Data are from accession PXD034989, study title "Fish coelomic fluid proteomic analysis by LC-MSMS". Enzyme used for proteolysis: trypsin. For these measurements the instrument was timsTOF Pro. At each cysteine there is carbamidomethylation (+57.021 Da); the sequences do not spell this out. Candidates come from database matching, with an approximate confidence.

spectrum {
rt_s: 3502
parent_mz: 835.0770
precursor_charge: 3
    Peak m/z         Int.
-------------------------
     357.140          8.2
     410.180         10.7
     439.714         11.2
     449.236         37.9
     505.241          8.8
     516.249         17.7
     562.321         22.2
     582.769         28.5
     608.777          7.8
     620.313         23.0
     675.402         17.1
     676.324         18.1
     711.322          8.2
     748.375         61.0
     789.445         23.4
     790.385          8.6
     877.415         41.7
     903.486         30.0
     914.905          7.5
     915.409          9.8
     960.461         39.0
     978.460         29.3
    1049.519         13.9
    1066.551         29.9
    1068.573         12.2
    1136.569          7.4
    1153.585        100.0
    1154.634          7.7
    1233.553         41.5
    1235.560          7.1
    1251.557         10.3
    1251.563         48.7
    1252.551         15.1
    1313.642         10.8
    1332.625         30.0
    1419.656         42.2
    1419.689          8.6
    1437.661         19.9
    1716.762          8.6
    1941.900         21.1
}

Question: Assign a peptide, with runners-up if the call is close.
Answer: NHGTPLGAETADSVSYNNLITSGGK (0.98)

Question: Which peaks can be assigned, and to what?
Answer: b4+ 410.180, y5+ 449.236, int(YNNL) 505.241, b11-H2O++ 516.249, y6+ 562.321, b12++ 582.769, b6+ 620.313, y7+ 675.402, b8+ 748.375, y8+ 789.445, b9+ 877.415, y9+ 903.486, b18++ 914.905, b18++ M+1 915.409, b10-H2O+ 960.461, b10+ 978.460, b11+ 1049.519, y10+ 1066.551, y11-NH3+ 1136.569, y11+ 1153.585, b13-H2O+ 1233.553, b13+ 1251.563, b14-H2O+ 1332.625, b15-H2O+ 1419.656, b15+ 1437.661, b19+ 1941.900

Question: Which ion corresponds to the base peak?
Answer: m/z 1153.585 = y11+; the last 11 residues (SYNNLITSGGK), charge 1+.